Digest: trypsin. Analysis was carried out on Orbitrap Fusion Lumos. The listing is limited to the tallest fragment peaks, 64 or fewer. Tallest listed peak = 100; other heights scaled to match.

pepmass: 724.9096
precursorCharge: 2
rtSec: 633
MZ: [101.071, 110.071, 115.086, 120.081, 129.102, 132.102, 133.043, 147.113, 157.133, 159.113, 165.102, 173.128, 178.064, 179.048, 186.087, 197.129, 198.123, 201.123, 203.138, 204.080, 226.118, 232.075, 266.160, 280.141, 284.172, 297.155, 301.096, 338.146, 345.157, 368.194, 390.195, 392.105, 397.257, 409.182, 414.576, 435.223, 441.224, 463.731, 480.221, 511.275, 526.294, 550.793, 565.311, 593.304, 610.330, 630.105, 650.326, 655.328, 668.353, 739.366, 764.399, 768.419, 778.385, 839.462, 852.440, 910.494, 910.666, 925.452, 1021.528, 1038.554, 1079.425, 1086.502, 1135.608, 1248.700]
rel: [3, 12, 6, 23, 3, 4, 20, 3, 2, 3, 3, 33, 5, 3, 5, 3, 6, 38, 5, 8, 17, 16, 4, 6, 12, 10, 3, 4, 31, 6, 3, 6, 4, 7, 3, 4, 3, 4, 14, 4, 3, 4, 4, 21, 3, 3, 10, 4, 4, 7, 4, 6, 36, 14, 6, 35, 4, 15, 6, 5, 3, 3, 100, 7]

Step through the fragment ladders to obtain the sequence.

Precursor m/z = 724.9096, charge = 2+, neutral mass = 1447.805 Da.

y series read C-terminus first; origin at water plus a proton (19.018):
y1 147.113: +128.095 = K
y2 284.172: +137.059 = H
y3 397.257: +113.085 = L/I
y4 526.294: +129.037 = E
y5 655.328: +129.034 = E
y6 768.419: +113.091 = L/I
y7 839.462: +71.043 = A
y8 910.494: +71.032 = A
y9 1038.554: +128.060 = Q
y10 1135.608: +97.054 = P
y11 1248.700: +113.092 = L/I
MH+ exceeds the last y ion by 200.11, corresponding to a gap that could be L/I + S, or T + V

From these steps alone: <gap 200.11>LPQAALEELHK. L is written for L/I.

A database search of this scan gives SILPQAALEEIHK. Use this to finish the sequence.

SI accounts for the 200.11 gap (calc. 200.116).
Calculated mass 1447.803 Da; observed 1447.805 Da.

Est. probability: 99%
Annotation:
1135.608 → y(10)+
201.123 → b(2)+
910.494 → y(8)+
173.128 → a(2)+
226.118 → int PQ
839.462 → y(7)+
110.071 → immonium H
284.172 → y(2)+
297.155 → int PQA
1248.700 → y(11)+
1021.528 → y(9)-NH3+
768.419 → y(6)+
368.194 → int PQAA
198.123 → int PQ-CO
1038.554 → y(9)+
266.160 → y(2)-H2O+
397.257 → y(3)+
511.275 → y(9)-NH3++
655.328 → y(5)+
526.294 → y(4)+
147.113 → y(1)+
101.071 → immonium Q
129.102 → y(1)-H2O+